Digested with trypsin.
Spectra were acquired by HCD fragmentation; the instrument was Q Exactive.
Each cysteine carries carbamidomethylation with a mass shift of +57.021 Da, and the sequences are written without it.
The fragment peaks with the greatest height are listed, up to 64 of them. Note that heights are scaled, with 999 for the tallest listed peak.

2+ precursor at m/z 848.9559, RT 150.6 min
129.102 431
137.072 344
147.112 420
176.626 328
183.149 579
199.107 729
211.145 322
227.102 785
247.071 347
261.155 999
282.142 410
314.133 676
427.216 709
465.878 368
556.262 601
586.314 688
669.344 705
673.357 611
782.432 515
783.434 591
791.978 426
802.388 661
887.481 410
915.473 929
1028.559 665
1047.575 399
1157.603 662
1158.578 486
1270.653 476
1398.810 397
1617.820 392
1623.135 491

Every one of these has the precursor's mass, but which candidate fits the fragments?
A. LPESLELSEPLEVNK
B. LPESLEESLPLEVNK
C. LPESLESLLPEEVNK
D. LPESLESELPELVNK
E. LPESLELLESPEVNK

E: LPESLELLESPEVNK.

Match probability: 0.99
Peak identities:
mz,ion
261.16,y2
915.47,y8
227.10,internal-PE
199.11,internal-PE-CO
427.22,b4
669.34,b6
586.31,y5
314.13,internal-PES
1028.56,y9
1157.60,y10
802.39,y7
673.36,y6
556.26,internal-PESLE
183.15,a2
782.43,b7
129.10,y1-H2O
147.11,y1
211.15,b2